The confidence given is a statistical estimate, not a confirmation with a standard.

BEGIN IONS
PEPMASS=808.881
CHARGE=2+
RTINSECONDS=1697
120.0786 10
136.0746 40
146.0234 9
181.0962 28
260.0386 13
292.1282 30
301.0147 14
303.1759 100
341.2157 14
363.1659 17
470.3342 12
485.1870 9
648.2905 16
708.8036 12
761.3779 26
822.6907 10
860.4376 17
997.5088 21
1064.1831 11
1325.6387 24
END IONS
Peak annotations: {"303.1759": "y2", "648.2905": "y5", "761.3779": "y6", "860.4376": "y7", "997.5088": "y8", "1325.6387": "y12", "292.1282": "b2", "363.1659": "b3", "136.0746": "imm Y"}
Candidates, best first:
1) YQAAADHVIETDQR [0.99]
Modified residues: none
Backbone bonds with an ion: 7 of 13
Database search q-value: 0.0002
Protein: Shikimate kinase (aroK, A0A0K2G759)
Residues: 140-153
Taxon: Nitrospira moscoviensis
Stretches of unproven order: Y1-Q2, A4-D6, E10-D12, Q13-R14

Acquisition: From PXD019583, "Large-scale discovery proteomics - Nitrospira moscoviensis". This one is from Nitrospira moscoviensis. Conditions of this sample: run type: fraction series; strain: M-1; genome: NZ_CP011801.1; material: cells; medium: NOB mineral salts medium with nitrite; setting: membrane bioreactor, steady state; extract: soluble protein fraction, high pH reversed-phase fractionated; fraction: high pH fraction 2. Digest: trypsin. Data acquired on Q Exactive.